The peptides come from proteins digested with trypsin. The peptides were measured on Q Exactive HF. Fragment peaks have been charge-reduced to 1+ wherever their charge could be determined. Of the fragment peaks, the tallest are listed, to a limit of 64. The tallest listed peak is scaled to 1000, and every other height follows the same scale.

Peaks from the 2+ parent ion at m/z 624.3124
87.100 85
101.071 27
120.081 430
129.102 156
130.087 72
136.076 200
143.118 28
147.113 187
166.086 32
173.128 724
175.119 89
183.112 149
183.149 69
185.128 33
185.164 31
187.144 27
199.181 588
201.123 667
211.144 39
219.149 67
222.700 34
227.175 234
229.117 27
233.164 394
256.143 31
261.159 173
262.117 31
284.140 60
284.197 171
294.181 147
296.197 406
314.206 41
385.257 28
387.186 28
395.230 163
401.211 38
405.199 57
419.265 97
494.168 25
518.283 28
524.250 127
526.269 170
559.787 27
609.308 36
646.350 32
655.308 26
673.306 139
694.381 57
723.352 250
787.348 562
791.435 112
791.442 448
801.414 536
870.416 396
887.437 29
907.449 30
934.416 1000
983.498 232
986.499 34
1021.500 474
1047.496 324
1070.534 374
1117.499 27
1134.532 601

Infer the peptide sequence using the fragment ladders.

Neutral mass 1246.610 Da (precursor m/z 624.3124, 2+).

Reading from the C-terminal end, the y series starts at water plus a proton (19.018):
y1 147.113: +128.095 = K
y2 294.181: +147.068 = F
y3 395.230: +101.049 = T
y4 526.269: +131.039 = M
y5 673.306: +147.037 = M(+15.99)
y6 787.348: +114.042 = N
y7 934.416: +147.068 = F
y8 1047.496: +113.080 = L/I
y9 1134.532: +87.036 = S
Delta mass, final y ion to intact peptide (MH+): 113.09 = L/I

The b ions, taken from the N-terminus, build up from a proton (1.007):
b2 201.123: +200.116 = a gap consistent with L/I + S, or T + V
b3 314.206: +113.083 = L/I

We match the spectrum to ISLFNM[Oxidation]MTFK, calculated mass 1246.609 Da. Note that the steps do not separate L from I.

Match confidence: confident, 98%
Ion assignments: 147.113 [y1], 294.181 [y2], 395.230 [y3], 526.269 [y4], 673.306 [y5], 787.348 [y6], 934.416 [y7], 1047.496 [y8], 524.250 [y8(2+)], 1134.532 [y9], 201.123 [b2], 314.206 [b3], 129.102 [y1-18], 130.087 [y1-17], 609.308 [y5-64], 723.352 [y6-64], 870.416 [y7-64], 983.498 [y8-64], 1070.534 [y9-64], 1117.499 [y9-17], 183.112 [b2-18], 296.197 [b3-18], 173.128 [a2], 233.164 [LF-28 internal], 261.159 [LF internal], 262.117 [FN internal], 120.081 [F immonium]